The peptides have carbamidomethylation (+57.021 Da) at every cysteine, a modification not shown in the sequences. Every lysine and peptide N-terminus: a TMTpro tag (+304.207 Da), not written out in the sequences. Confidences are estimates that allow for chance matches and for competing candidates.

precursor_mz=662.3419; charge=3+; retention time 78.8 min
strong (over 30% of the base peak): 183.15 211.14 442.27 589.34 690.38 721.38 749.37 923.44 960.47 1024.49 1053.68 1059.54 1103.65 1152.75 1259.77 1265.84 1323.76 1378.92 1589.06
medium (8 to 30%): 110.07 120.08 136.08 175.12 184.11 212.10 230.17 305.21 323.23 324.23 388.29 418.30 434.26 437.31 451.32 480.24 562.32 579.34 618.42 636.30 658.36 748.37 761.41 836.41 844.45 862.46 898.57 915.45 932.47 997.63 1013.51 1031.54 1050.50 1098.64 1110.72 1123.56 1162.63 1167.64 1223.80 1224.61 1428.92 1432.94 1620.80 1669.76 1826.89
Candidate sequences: {"EQQATVTSSIMQAMR": "99%"}
Molecular formula: C75[13C]7H142N22[15N]2O28S2
Theoretical neutral mass: 1984.0042 Da
Explained intensity: 27%
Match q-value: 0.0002
Protein: Enhancer of mRNA-decapping protein 4 (Edc4, Q3ZAV8)
Location: 1239-1253
Organism: Rattus norvegicus
Precursor neutral mass: 1984.004 Da
Order not fixed by the main ion series: M11-M14
Explained peaks: y1 +R 175.12 | y5 636.30 | y6 +I 749.37 | y7 +S 836.41 | y8 +S 923.44 | y9 +T 1024.49 | y10 +V 1123.56 | y11 +T 1224.61 | b1 +E 434.26 | b2 +Q 562.32 | b3 +Q 690.38 | b4 +A 761.41 | b5 +T 862.46 | b5-H2O 844.45 | intact tag 305.21

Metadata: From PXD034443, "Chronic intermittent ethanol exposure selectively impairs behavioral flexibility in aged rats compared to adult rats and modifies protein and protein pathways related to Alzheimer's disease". Sample organism: Rattus norvegicus. Sample details: material: hippocampus; time: young adult (8 weeks old at start); tmt mix: ethanol gavage and water gavage rats; fraction: 2. Digest: trypsin. Measured on Q Exactive HF.